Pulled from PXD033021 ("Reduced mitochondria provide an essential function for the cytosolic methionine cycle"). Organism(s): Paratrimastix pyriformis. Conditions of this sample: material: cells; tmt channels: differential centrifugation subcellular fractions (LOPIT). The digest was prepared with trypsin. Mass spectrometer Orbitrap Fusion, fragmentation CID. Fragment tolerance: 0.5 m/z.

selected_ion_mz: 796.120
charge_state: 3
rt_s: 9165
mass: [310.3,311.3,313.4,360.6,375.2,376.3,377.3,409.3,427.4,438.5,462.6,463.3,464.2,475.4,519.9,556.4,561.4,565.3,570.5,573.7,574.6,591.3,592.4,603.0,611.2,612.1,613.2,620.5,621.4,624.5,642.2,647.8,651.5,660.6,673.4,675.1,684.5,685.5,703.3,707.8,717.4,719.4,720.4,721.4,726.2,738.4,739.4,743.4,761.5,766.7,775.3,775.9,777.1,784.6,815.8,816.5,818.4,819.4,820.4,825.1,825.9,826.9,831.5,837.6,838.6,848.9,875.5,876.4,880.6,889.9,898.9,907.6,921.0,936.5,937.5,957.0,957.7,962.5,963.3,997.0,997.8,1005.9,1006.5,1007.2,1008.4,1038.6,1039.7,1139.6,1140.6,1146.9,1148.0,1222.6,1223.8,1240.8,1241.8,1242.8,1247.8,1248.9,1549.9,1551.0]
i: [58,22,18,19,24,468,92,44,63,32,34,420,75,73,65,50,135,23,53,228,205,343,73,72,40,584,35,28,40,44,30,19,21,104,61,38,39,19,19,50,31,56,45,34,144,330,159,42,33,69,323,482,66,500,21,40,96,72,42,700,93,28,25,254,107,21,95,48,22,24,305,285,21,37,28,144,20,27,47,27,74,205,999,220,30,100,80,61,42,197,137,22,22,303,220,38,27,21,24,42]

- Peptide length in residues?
  17 residues.

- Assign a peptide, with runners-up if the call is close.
  1. (tmt)-VDFQVGYTTPLVVFQSK(tmt)	0.99

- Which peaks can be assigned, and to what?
  376.3 y1 | 377.3 y1 M+1 | 463.3 y2 | 464.2 y2 M+1 | 561.4 b8-H2O++ | 573.7 y8++ | 591.3 y3 or b3 | 612.1 b9-H2O++ | 624.5 y9++ | 660.6 b10-H2O++ | 675.1 y10++ | 719.4 b4 | 726.2 b11++ | 738.4 y4 | 739.4 y4 M+1 | 775.3 b12++ | 818.4 b5 | 825.1 b13++ | 837.6 y5 | 838.6 y5 M+1 | 875.5 b6 | 876.4 b6 M+1 | 898.9 y14++ or b14++ | 936.5 y6 | 937.5 y6 M+1 | 962.5 b15++ | 1006.5 b16++ | 1038.6 b7 | 1039.7 b7 M+1 | 1139.6 b8 | 1140.6 b8 M+1 | 1146.9 y8 | 1148.0 y8 M+1 | 1222.6 b9-H2O | 1240.8 b9 | 1241.8 b9 M+1 | 1247.8 y9 | 1248.9 y9 M+1 | 1549.9 b12